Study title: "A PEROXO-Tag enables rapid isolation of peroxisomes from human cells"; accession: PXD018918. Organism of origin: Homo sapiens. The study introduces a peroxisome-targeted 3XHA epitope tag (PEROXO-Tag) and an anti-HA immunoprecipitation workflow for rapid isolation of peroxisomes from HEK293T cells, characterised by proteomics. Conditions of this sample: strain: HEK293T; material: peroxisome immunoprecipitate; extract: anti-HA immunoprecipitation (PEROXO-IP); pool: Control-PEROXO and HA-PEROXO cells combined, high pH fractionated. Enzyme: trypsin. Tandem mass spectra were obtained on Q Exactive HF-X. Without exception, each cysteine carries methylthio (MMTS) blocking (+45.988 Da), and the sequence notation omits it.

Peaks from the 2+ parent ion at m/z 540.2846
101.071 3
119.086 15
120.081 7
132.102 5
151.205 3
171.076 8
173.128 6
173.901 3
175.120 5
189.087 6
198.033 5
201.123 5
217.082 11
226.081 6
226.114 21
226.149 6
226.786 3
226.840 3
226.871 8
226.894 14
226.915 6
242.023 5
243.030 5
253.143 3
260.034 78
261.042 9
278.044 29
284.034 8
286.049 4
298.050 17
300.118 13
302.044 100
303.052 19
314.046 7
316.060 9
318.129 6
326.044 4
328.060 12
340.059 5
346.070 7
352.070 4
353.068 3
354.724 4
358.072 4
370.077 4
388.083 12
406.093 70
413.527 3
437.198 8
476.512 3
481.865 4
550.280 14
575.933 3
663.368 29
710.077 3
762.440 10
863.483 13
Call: TDTVLILCR
Posterior probability: 99%
Mods: only the fixed ones
Error: +2.9 ppm
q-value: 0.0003
Measured neutral mass: 1078.555 Da
Order not shown by the fragments: T1-D2, L7-C8
Fragment matches: 175.120 = y1 | 437.198 = y3 | 550.280 = y4 | 663.368 = y5 | 762.440 = y6 | 863.483 = y7 | 217.082 = b2 | 318.129 = b3 | 300.118 = b3-18 | 189.087 = a2